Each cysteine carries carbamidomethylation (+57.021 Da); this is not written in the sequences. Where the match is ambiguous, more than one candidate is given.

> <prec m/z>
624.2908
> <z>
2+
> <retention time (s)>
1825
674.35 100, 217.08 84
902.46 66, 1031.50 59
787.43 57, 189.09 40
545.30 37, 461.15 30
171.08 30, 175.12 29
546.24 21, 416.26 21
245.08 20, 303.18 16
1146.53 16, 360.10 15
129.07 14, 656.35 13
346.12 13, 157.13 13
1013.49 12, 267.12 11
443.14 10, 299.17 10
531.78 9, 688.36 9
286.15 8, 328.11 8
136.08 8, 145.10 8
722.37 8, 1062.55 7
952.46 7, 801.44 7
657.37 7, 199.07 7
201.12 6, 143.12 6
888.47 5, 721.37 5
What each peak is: {"y1": 175.12, "y2": 303.18, "y3": 416.26, "y4": 545.30, "y5": 674.35, "y6": 787.43, "y7": 902.46, "y8": 1031.50, "y9": 1146.53, "b2": 217.08, "b3": 346.12, "b4": 461.15, "y2-NH3": 286.15, "y8-H2O": 1013.49, "b2-H2O": 199.07, "b3-H2O": 328.11, "b4-H2O": 443.14, "a2": 189.09, "int(DE)": 245.08, "int(DED)": 360.10}
ID: TDEDIEEIQR 99%
Calculated monoisotopic mass: 1246.5677 Da | Cleavages seen: 9 of 9 | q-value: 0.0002

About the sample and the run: Conditions of this sample: organism: Metallosphaera javensis and Candidatus Micrarchaeota ARM-1; material: whole cells; treatment: co-culture with symbiont ARM-1. The proteins had been digested by trypsin. These are HCD spectra acquired on Orbitrap Exploris 480.